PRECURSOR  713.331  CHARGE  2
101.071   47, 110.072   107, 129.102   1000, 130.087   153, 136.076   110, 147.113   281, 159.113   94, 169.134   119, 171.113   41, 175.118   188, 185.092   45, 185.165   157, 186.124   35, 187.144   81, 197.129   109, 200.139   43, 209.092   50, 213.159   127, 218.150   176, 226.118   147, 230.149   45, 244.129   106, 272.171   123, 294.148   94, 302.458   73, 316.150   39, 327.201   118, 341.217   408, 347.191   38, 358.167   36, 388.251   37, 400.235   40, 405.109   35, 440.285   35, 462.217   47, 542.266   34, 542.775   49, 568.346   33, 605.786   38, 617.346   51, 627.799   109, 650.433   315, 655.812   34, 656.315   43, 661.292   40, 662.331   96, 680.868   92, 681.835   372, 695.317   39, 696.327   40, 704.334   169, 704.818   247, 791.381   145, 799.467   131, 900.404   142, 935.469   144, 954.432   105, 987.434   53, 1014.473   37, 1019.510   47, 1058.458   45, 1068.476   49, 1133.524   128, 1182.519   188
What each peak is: y_1-18 = 129.102, y_1 = 147.113, p-17^2 = 704.818, y_10 = 1182.519, y_2 = 218.150, y_1-17 = 130.087, b_2-18 = 226.118, y_7 = 791.381, imm. Y = 136.076, b_2 = 244.129, y_8 = 954.432, y_6 = 662.331, y_9 = 1068.476, y_4 = 462.217, y_11^2+i = 656.315, y_2-18 = 200.139, int SLD = 316.150, y_3 = 347.191, b_3 = 358.167, y_11^2 = 655.812
Candidate sequences:
1. DKNNYESLDEAK - near certain
Molecular formula: C59H92N16O25
Calculated mass: 1424.6420 Da
Intensity explained: 42%
Protein match: MalT-like TPR region domain-containing protein (100122208, A0A7M7IQW7)
Position in protein: 337-348
Organism: Nasonia vitripennis
Neutral mass: 1424.647 Da

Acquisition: Sample species: Nasonia vitripennis. Digestion enzyme: trypsin. Spectra from Q Exactive HF.